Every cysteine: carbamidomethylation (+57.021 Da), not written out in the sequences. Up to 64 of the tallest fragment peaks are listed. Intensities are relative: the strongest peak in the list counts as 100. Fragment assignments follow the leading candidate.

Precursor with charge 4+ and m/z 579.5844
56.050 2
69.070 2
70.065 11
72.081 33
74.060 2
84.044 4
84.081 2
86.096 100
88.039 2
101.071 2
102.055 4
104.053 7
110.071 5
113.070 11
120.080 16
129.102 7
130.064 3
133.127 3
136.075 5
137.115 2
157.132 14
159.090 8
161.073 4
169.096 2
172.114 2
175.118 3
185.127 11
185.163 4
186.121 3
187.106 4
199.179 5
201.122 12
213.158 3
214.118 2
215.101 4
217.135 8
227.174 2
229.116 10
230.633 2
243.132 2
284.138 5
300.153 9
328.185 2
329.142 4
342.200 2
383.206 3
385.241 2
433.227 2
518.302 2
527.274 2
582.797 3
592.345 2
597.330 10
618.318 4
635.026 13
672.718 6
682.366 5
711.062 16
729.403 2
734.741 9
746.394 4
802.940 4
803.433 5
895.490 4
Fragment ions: 175.118 -> y1 +R, 230.633 -> y3^2 +RE, 433.227 -> y6^2 +YLE, 582.797 -> y9^2 +LGE, 618.318 -> y10^2 +A, 682.366 -> y11^2 +K, 746.394 -> y12^2 +Q, 802.940 -> y13^2 +I, 895.490 -> y15^2 +GK, 597.330 -> y15^3, 635.026 -> y16^3 +L, 672.718 -> y17^3 +L, 711.062 -> y18^3 +D, 734.741 -> y19^3 +A, 185.127 -> b2 +LA, 300.153 -> b3 +D, 157.132 -> a2, 186.121 -> internal-GK, 199.179 -> internal-LL-CO, 201.122 -> internal-DL-CO, 227.174 -> internal-LL, 229.116 -> internal-DL, 243.132 -> internal-LE, 342.200 -> internal-DLL, 84.044 -> immonium E-H2O, 84.081 -> immonium K-NH3, 86.096 -> immonium L/I, 88.039 -> immonium D, 101.071 -> immonium Q, 102.055 -> immonium E, 136.075 -> immonium Y
Best candidate: LADLLGKIQKALGEYLERER
Estimated probability: 0.99
Lower-ranked matches: none close
PTMs: none; Formula: C103H175N29O31; Cleavages seen: 13 of 19; Protein's organism: Homo sapiens; Neutral mass: 2314.308 Da

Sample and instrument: organism=Homo sapiens. Recorded for this sample: strain: U2OS; material: cells; method: SILAC labelling, Q Exactive. Cleaved with trypsin. The peptide ions were fragmented by HCD.